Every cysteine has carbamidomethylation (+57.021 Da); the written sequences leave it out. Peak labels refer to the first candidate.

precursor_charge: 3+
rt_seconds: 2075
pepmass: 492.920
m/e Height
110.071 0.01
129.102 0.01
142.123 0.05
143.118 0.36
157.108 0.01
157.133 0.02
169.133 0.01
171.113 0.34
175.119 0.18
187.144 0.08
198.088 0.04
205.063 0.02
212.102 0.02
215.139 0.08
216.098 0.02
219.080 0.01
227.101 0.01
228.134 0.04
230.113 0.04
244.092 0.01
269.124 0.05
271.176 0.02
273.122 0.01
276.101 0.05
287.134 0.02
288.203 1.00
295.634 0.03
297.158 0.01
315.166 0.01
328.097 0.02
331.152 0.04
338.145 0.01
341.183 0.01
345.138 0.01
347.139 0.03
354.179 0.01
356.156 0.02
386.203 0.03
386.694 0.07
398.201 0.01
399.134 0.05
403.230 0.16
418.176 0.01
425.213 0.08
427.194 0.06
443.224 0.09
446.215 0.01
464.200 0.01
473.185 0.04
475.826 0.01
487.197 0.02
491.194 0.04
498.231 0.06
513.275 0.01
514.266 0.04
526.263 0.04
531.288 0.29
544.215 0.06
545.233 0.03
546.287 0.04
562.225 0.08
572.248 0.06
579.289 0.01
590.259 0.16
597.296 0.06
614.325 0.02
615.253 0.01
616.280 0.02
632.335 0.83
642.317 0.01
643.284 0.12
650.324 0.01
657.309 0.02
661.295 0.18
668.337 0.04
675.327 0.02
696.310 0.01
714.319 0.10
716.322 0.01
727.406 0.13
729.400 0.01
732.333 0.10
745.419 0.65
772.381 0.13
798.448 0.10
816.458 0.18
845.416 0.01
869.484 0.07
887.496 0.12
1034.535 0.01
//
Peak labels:
175.119: y(1)
288.203: y(2)
403.230: y(3)
531.288: y(4)
632.335: y(5)
745.419: y(6)
816.458: y(7)
887.496: y(8)
1034.535: y(9)
171.113: b(2)
228.134: b(3)
315.166: b(4)
386.203: b(5)
443.224: b(6)
590.259: b(7)
661.295: b(8)
732.333: b(9)
845.416: b(10)
157.108: y(1)-H2O
271.176: y(2)-NH3
513.275: y(4)-H2O
514.266: y(4)-NH3
614.325: y(5)-H2O
727.406: y(6)-H2O
798.448: y(7)-H2O
869.484: y(8)-H2O
297.158: b(4)-H2O
425.213: b(6)-H2O
526.263: b(7)-CH4SO
572.248: b(7)-H2O
597.296: b(8)-CH4SO
643.284: b(8)-H2O
668.337: b(9)-CH4SO
714.319: b(9)-H2O
143.118: a(2)
187.144: internal LT-CO
198.088: internal AGS-H2O
205.063: internal GM(ox)
212.102: internal TQ-H2O
215.139: internal LT
216.098: internal AGS
219.080: internal M(ox)A
230.113: internal TQ
244.092: internal QD
276.101: internal AGM(ox)
287.134: internal AGSA
345.138: internal TQD
347.139: internal AGM(ox)A
Putative peptide: VAGSAGM(ox)AALTQDIR (0.99)
Molecular formula: C60H105N19O22S; Bonds covered: 13 of 14; Organism: Homo sapiens; Precursor neutral mass: 1475.738 Da; Residues whose order the peaks leave open: V1-A2

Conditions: Organism of origin: Homo sapiens. The peptides result from digestion with trypsin. Fragmentation: HCD.